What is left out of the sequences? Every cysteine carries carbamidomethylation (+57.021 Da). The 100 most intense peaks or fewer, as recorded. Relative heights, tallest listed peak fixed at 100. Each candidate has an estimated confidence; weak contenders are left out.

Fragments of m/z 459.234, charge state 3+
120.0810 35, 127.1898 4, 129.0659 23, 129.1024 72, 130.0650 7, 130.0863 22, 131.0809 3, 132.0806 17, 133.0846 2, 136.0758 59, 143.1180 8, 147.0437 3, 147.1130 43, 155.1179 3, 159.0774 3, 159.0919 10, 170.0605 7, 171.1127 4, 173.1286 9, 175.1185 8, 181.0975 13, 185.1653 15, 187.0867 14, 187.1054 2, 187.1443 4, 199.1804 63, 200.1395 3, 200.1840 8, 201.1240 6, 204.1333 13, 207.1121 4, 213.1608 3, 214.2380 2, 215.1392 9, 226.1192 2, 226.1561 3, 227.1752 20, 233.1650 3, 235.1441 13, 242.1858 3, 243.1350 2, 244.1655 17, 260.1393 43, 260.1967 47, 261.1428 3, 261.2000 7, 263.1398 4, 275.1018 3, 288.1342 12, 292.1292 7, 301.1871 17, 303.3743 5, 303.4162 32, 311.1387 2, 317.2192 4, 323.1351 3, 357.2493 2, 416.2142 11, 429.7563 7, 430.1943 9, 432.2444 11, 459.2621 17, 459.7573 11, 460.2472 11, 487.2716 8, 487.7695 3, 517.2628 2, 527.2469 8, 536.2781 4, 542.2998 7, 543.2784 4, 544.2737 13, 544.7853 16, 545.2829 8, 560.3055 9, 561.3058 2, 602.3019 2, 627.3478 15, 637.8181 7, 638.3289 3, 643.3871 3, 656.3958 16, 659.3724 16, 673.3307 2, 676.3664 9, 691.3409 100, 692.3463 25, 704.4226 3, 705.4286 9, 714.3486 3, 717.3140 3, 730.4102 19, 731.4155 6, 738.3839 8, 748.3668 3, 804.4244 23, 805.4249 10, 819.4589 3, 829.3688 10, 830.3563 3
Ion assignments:
- 147.1130: y1 +K
- 260.1967: y2 +I
- 432.2444: y4 +GD
- 560.3055: y5 +Q
- 659.3724: y6 +V
- 730.4102: y7 +A
- 429.7563: y8²⁺ +K
- 487.2716: y9²⁺ +D
- 544.7853: y10²⁺ +D
- 637.8181: y11²⁺ +W
- 288.1342: b2 +TW
- 717.3140: b6
- 129.1024: y1-H2O
- 130.0863: y1-NH3
- 242.1858: y2-H2O
- 542.2998: y5-H2O
- 543.2784: y5-NH3
- 260.1393: a2
- 430.1943: internal DDKA
- 159.0919: imm(W)
- 261.1428: a2 iso1
- 261.2000: y2 iso1
- 487.7695: y9²⁺ iso1
- 545.2829: y10²⁺ iso1
- 561.3058: y5 iso1
- 731.4155: y7 iso1
Best hit: TWDDKAVQGDIK 99%
Calculated monoisotopic mass: 1374.6779 Da
Neutral mass: 1374.680 Da
Stretches of unproven order: G9-D10
Probable co-eluting peptide: LLFQDGPK (2+, m/z 459.26): b2 227.1752, y2 244.1655, y3 301.1871, y4 416.2142, y5 544.2737, y6 691.3409, y7 804.4244

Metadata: The sample was digested using trypsin. The fragments were produced by HCD.